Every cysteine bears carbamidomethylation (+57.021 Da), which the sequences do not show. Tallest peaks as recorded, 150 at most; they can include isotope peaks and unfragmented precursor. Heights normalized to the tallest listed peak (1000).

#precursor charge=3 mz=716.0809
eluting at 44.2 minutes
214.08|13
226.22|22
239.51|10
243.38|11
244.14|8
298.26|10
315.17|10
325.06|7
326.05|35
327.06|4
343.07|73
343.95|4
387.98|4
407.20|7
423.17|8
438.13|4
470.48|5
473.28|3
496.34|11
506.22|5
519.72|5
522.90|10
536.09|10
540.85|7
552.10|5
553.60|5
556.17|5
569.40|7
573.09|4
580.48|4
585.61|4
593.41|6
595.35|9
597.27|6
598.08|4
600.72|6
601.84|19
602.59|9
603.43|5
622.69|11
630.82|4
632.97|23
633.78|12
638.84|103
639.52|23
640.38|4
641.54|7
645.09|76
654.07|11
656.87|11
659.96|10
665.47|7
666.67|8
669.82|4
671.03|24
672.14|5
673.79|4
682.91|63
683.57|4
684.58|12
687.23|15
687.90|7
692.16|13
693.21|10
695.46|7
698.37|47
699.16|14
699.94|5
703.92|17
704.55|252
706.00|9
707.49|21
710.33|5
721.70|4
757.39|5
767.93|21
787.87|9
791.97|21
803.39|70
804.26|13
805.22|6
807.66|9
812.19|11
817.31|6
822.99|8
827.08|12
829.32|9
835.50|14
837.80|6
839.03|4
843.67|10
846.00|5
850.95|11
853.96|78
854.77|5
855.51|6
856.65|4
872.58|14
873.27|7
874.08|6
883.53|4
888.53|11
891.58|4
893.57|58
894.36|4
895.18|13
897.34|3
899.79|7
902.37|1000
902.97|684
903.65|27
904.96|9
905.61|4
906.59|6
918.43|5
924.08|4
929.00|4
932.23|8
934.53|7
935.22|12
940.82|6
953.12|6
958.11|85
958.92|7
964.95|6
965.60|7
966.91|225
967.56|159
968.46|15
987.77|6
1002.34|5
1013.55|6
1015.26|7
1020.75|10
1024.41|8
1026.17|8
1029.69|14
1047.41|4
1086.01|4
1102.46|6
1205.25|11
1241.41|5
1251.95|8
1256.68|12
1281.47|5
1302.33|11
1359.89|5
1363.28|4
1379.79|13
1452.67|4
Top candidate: VNEPTPEQTLIILQGIRPK - 90%
Modified residues: none
Chemical formula: C96H164N26O29
Precursor mass error: +2.4 ppm
Intensity explained: 43%
Bonds covered: 5 of 18
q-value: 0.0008
Protein match: ATP-dependent Clp protease ATP-binding subunit ClpE (C8U37_10190, A0A2T5IR01)
Species: Trichococcus patagoniensis
Neutral mass: 2145.221 Da
Assignments: 698.37: y_6, 803.39: y_14^2, 853.96: y_15^2, 902.37: y_16^2, 966.91: y_17^2, 645.09: y_17^3, 343.07: b_3, 226.22: y_2-18, 893.57: y_16-18^2, 958.11: y_17-18^2, 326.05: b_3-17

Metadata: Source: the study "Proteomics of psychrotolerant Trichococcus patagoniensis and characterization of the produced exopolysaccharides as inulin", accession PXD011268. The analysed material came from Trichococcus patagoniensis. Experimental condition: strain: DSM 18806T; material: cells; treatment: growth at 30 °C; extract: French press lysate, in-gel tryptic digest; fraction: gel slice a. Digestion protease: trypsin. Recorded with CID fragmentation (instrument: LTQ Orbitrap). Fragment masses are of low resolution, good to about 0.5 m/z.